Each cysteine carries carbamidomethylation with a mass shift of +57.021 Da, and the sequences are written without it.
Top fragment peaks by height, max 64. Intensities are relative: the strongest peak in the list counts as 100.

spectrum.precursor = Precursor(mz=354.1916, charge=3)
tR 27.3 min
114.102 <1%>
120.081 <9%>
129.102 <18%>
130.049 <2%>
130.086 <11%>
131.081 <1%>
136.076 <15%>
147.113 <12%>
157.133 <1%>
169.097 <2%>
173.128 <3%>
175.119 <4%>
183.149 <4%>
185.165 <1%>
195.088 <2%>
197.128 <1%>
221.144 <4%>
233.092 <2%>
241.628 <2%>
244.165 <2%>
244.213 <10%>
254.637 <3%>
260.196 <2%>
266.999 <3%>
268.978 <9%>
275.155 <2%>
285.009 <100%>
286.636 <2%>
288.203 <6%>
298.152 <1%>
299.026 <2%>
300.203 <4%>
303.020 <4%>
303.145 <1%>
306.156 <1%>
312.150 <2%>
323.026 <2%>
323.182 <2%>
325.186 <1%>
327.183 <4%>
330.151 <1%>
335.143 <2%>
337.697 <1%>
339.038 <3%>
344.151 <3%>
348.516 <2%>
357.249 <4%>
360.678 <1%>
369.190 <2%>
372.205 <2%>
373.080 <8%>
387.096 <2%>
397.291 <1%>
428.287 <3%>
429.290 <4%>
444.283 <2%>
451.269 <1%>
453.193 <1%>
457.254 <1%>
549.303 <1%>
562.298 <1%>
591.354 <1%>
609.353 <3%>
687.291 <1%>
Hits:
1) KGHM[Oxidation]FSPLK	firm
PTMs: oxidation on M4
Theoretical neutral mass: 1059.5535 Da
Error: -0.5 ppm
Bond coverage: 6 of 8
Measured neutral mass: 1059.553 Da
Interpreted peaks: 120.081 -> Imm-F; 129.102 -> y1-H2O+; 130.086 -> y1-NH3+; 147.113 -> y1+; 169.097 -> b2-NH3+; 260.196 -> y2+; 306.156 -> b3-NH3+; 323.182 -> b3+; 344.151 -> b6-NH3++; 348.516 -> precursor-NH3+++; 357.249 -> y3+; 444.283 -> y4+; 453.193 -> b4-NH3+; 591.354 -> y5+; 687.291 -> b6-NH3+

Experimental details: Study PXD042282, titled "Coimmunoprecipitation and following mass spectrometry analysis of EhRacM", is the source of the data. Taxonomy: Entamoeba histolytica HM-1:IMSS. Sample conditions: strain: HM-1:IMSS; material: trophozoites; genotype: HA-EhRacM overexpression; treatment: DSP crosslinking; medium: BIS medium; extract: anti-HA co-immunoprecipitation eluate. Protease for the digest: trypsin. Note that the instrument was Orbitrap Fusion Lumos.